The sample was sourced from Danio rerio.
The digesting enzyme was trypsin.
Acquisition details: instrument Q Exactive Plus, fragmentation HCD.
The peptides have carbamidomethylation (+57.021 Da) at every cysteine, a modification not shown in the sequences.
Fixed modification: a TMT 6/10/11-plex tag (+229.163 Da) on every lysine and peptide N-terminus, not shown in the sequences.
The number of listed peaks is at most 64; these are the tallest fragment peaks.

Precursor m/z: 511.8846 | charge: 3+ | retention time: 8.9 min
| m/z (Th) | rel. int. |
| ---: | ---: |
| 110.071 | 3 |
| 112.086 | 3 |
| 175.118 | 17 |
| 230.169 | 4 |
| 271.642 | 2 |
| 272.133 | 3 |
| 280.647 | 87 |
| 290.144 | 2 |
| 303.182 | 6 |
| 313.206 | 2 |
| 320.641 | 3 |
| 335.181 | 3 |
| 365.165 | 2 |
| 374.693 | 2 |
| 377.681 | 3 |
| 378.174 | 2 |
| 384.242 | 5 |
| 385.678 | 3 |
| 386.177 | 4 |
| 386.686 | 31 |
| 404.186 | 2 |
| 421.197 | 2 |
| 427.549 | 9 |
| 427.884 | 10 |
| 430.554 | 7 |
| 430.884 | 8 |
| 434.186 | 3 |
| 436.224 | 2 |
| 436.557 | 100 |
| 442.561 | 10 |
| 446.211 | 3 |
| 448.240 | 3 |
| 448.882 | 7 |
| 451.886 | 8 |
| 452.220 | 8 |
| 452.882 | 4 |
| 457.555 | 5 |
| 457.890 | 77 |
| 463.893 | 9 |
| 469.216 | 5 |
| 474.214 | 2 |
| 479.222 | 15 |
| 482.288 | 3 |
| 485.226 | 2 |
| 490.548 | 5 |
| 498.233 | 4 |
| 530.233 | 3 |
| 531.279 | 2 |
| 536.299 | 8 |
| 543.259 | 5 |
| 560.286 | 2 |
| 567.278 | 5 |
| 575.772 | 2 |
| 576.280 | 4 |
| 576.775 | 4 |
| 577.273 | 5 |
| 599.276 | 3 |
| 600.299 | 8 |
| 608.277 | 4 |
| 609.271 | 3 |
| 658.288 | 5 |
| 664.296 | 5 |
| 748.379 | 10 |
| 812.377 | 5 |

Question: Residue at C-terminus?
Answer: Arginine (R)

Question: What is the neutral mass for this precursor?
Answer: In daltons, 1532.632, from (m/z − 1.00728) × 3.

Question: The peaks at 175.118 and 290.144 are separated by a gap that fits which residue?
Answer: Subtraction gives 115.026, which matches the residue mass of aspartate (D) (115.027).

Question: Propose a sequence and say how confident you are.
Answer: M(ox)AM(ox)S(ph)PDGGRDR, 99%

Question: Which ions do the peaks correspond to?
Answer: 175.118: y1, 290.144: y2, 560.286: y5, 280.647: y5^2+, 386.686: y7^2+, 448.240: b2, 272.133: y2-18, 543.259: y5-17, 271.642: y5-18^2+, 658.288: y6-17, 377.681: y7-18^2+, 378.174: y7-17^2+, 421.197: y8-98^2+, 530.233: y10-98^2+, 384.242: b2-64, 531.279: b3-64, 664.296: b4-98, 567.278: a3, 479.222: prec-98^3+, 490.548: prec-64^3+, 386.177: int. DGGR, 112.086: immonium R-17, 230.169: cleaved tag

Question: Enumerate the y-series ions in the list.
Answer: y1, y2, y5 and y7.

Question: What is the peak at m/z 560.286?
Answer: The ion y5 accounts for m/z 560.286: the last 5 residues (GGRDR), charge 1+.

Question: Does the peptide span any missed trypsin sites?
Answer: The number of missed sites is 1: after R9.